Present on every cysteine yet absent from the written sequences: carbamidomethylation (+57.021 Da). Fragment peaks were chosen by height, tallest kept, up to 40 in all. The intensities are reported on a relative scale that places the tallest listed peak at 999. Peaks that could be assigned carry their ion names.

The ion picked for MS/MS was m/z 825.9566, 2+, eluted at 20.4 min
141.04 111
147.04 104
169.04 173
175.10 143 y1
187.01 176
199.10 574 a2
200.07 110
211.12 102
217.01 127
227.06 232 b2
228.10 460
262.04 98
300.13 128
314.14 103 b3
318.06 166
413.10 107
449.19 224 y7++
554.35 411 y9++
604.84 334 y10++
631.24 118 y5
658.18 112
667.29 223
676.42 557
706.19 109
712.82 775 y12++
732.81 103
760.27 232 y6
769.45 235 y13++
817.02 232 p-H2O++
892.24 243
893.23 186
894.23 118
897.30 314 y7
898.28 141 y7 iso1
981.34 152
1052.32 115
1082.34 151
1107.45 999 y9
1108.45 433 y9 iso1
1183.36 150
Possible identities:
- IISETPIHEETLLR	0.99
Modifications: none; Molecular formula: C73H123N19O24; Calculated monoisotopic mass: 1649.8988 Da; Precursor mass error: -0.1 ppm; Backbone bonds with an ion: 9 of 13; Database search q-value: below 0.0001; From protein: Integrator complex subunit 1 (IntS1, Q9W1C5); Location: 622-635; Neutral mass: 1649.899 Da

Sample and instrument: Species in the dataset: Drosophila melanogaster and Homo sapiens. The sample: strain: S2. The peptides result from digestion with trypsin. Analysis was carried out on Orbitrap Fusion. MS2 resolution: low (0.5 m/z tolerance).